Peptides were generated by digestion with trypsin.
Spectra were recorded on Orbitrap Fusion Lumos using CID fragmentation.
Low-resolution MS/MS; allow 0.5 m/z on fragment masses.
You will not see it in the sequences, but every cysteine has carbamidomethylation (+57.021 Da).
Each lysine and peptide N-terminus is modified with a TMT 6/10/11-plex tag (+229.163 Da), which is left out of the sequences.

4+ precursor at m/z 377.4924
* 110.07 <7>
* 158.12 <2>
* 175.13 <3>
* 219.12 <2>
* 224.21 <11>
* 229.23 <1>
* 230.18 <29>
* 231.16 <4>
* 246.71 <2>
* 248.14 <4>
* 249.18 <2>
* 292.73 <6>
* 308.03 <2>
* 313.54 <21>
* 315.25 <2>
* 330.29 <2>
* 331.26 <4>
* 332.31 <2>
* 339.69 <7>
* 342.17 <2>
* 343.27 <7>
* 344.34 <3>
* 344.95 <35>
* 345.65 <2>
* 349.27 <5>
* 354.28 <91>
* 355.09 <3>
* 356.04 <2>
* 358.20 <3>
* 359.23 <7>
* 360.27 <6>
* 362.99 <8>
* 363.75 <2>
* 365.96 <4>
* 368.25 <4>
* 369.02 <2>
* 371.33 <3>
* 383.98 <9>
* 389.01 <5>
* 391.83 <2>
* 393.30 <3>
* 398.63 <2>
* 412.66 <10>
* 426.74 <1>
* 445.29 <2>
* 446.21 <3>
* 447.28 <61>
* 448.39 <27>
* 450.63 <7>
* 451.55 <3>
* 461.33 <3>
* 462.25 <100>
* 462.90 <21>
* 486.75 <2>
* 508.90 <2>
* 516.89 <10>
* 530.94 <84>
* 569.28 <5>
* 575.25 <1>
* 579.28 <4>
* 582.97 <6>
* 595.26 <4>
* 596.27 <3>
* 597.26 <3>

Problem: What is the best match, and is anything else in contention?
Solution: IPERVVHAK
ID confidence: 99%

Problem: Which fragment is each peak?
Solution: y2 +AK (447.28), y2^2 (224.21), y6^3 (313.54), y8^2 +PE (582.97), b1 +I (343.27), b3 +PE (569.28), b4^2 +R (362.99), b5^2 +V (412.66), b6^2 +V (462.25), b7^2 +H (530.94), b7^3 or b4-18^2 (354.28), immonium H (110.07)